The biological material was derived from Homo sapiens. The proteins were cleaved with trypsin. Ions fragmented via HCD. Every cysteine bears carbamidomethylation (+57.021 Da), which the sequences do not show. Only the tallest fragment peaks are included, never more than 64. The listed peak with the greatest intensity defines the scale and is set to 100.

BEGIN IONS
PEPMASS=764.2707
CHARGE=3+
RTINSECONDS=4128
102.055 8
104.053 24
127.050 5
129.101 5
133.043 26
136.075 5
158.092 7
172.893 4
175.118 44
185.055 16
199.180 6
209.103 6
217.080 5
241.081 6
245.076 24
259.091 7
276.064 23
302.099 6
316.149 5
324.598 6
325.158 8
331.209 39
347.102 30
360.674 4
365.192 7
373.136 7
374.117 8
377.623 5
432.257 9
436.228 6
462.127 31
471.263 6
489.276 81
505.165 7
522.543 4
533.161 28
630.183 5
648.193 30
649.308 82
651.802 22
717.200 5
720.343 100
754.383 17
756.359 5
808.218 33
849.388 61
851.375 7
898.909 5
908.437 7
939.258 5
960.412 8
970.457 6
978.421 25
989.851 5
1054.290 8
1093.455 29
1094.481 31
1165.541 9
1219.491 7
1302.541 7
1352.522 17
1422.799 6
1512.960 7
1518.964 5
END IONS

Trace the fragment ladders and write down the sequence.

Precursor record: m/z 764.2707 | charge 3+ | neutral mass 2289.790 Da.

Starting from water plus a proton (19.018), the y series reads from the C-terminus:
y1 175.118: +156.100 = R
y? 331.209: +156.091 = a gap consistent with R, or G + V
y? 432.257: +101.048 = T
y? 489.276: +57.019 = G
y? 649.308: +160.032 = C(+57.02)
y? 720.343: +71.035 = A
y? 849.388: +129.045 = E
y? 978.421: +129.033 = E
y? 1093.455: +115.034 = D
y? 1352.522: +259.067 = a gap that this step does not resolve
From the end of the y ladder to the whole peptide (MH+): 938.28 = a gap that this step does not resolve

We read the b series from the N-terminus, starting from a proton (1.007):
b2 276.064: +275.057 = a gap consistent with C(+57.02) + D
b3 347.102: +71.038 = A
b4 462.127: +115.025 = D
b5 533.161: +71.034 = A
b6 648.193: +115.032 = D
b7 808.218: +160.025 = C(+57.02)
b8 939.258: +131.040 = M
b9 1054.290: +115.032 = D

Across the two ladders, b 1054.290 to the complement of y 1093.455: 144.06 = a gap consistent with G + S

From these steps alone: <gap 275.057>ADADCMD<gap 144.06>DEEACGT<gap 156.091>R.

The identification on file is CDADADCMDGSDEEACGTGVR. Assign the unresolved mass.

Gap 275.057 -> C(+57.02)D (275.058)
Gap 144.06 -> GS (144.053)
Gap 156.091 -> GV (156.090)
The whole peptide comes to 2289.788 Da, against 2289.790 measured.

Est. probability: 99%
Marked peaks:
  102.055 immonium E
  104.053 immonium M
  133.043 a1
  158.092 y1-17
  175.118 y1
  217.080 int DE-28
  241.081 int EE-18
  245.076 int DE
  259.091 int EE
  276.064 b2
  302.099 int DAD
  316.149 y6-18(2+)
  325.158 y6(2+)
  331.209 y3
  347.102 b3
  360.674 y7(2+)
  373.136 int DADA
  374.117 int DEE
  432.257 y4
  462.127 b4
  471.263 y5-18
  489.276 y5
  533.161 b5
  630.183 b6-18
  648.193 b6
  649.308 y6
  720.343 y7
  808.218 b7
  849.388 y8
  939.258 b8
  960.412 y9-18
  978.421 y9
  1054.290 b9
  1093.455 y10
  1219.491 y12-18
  1352.522 y13